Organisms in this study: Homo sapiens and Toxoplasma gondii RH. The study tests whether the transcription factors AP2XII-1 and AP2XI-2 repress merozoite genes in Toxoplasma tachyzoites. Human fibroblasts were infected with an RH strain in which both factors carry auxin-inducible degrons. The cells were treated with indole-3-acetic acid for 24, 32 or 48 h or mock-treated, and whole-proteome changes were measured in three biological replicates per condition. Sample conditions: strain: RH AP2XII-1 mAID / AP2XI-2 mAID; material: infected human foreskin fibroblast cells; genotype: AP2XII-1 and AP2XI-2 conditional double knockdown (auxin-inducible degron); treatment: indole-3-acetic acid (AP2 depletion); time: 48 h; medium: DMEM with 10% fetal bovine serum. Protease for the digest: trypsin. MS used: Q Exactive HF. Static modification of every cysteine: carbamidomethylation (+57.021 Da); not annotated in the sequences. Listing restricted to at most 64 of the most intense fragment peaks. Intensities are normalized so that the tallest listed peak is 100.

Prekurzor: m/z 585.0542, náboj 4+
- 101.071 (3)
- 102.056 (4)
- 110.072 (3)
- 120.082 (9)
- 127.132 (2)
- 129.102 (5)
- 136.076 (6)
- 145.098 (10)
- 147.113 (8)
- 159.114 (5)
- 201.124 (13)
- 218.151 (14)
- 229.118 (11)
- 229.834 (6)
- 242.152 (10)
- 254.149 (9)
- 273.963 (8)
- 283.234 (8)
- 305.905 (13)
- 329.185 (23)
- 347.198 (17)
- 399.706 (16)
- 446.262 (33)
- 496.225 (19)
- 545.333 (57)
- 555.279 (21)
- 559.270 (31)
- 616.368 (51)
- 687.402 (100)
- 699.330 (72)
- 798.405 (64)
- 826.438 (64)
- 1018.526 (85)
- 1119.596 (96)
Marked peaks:
Imm-E 102.056
y1-18 129.102
a2 145.098
y1 147.113
y2-17 201.124
y2 218.151
internal VE 229.118
internal AAV 242.152
y3-18 329.185
y3 347.198
y4 446.262
y5 545.333
b6 559.270
y6 616.368
y7 687.402
b8-18 699.330
b9-18 798.405
y10 1018.526
y11 1119.596
Possible identities:
1) TALSDAASVASLMTTTEAAVVEAK [probable]
Mods: none
Chemical formula: C98H169N25O38S
Mass error: +4.1 ppm
Cleavages seen: 10 of 23
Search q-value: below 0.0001
Species: Toxoplasma gondii